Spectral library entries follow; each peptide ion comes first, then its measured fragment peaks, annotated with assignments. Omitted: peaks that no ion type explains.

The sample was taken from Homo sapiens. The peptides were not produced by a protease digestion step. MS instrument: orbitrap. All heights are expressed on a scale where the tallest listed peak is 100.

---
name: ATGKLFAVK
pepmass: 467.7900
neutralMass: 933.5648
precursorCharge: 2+
mz_values: [72.082, 74.061, 84.082, 86.097, 120.081, 129.103, 130.087, 145.097, 147.113, 155.082, 173.093, 246.182, 317.219, 431.266, 458.790, 464.287, 577.372, 689.397, 762.488, 863.536, 934.575]
intensity_values: [30, 9, 35, 40, 13, 64, 30, 21, 52, 3, 22, 11, 5, 5, 12, 4, 20, 4, 47, 57, 100]
annotation: ["Imm-V", "Imm-T", "Imm-K-NH3", "Imm-L/I", "Imm-F", "y1-H2O", "y1-NH3", "a2", "y1", "b2-H2O", "b2", "y2", "y3", "internal-LFAV", "p-H2O 2+", "y4", "y5", "b7", "y7", "y8", "p"]
Reliability: confident

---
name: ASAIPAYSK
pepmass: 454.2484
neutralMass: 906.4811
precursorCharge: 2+
mz_values: [84.082, 86.097, 129.103, 131.082, 136.076, 141.066, 141.102, 147.113, 157.134, 159.077, 169.097, 185.129, 212.103, 230.114, 234.145, 272.161, 315.203, 332.161, 343.197, 397.209, 419.193, 468.246, 547.288, 565.299, 678.382, 749.419]
intensity_values: [5, 26, 9, 13, 3, 4, 2, 3, 9, 13, 9, 2, 47, 12, 6, 2, 10, 11, 1, 13, 6, 5, 6, 100, 8, 8]
annotation: ["Imm-K-NH3", "Imm-L/I", "y1-H2O", "a2", "Imm-Y", "b2-H2O", "internal-PA-CO", "y1", "internal-AI-CO", "b2", "internal-PA", "internal-AI", "b3-H2O", "b3", "y2", "internal-SAI", "a4", "internal-PAY", "b4", "y3", "internal-PAYS", "y4", "y5-H2O", "y5", "y6", "y7"]
Reliability: confident